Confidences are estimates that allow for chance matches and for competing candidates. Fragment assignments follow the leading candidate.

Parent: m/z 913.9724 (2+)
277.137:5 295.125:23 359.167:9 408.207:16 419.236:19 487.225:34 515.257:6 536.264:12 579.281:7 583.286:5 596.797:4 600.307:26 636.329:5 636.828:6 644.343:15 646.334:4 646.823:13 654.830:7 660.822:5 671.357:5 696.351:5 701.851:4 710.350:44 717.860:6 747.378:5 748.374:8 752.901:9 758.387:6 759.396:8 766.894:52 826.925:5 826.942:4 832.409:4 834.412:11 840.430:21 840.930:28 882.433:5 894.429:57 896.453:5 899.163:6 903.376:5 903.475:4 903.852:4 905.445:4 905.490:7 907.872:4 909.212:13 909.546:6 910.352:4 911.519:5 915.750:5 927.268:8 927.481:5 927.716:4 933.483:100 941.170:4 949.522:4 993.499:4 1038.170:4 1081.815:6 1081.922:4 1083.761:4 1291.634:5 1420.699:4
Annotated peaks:
  295.125 y2 +FE
  408.207 y3 +L
  536.264 y4 +Q
  894.429 y7 +PNF
  993.499 y8 +V
  832.409 y15++
  419.236 b3 +YVR
  834.412 b8
  933.483 b9 +V
  1291.634 b12 +PNF
  646.334 b12++
  710.350 b13++ +Q
  766.894 b14++ +L
  840.430 b15++ +F
  701.851 b13-NH3++
  758.387 b14-NH3++
  905.490 a9
  905.445 p-NH3++
  359.167 internal PNF
  487.225 internal PNFQ
  515.257 internal PGGGFV
  600.307 internal PNFQL
  747.378 internal PNFQLF
  840.930 b15++ isotope
Putative peptide: YVRPGGGFVPNFQLFE [fairly confident]
Modifications: none; Formula: C88H123N21O22; Theoretical neutral mass: 1825.9152 Da; Mass error: +8.3 ppm; Intensity explained: 68%; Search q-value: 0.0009; From protein: Glutathione peroxidase 3 (Gpx3, P46412); Taxon: Mus musculus; Order not fixed by the main ion series: V2-R3, P4-F8, P10-F12

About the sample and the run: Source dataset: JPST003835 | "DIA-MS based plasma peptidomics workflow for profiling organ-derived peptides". Sample organism: Mus musculus. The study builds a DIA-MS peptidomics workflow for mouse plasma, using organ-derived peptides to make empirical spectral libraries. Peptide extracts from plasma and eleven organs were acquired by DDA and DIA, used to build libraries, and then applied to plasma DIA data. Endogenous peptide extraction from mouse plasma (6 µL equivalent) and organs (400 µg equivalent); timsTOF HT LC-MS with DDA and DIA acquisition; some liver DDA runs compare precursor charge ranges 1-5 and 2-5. The samples were not digested with a protease. Acquisition was done on timsTOF HT.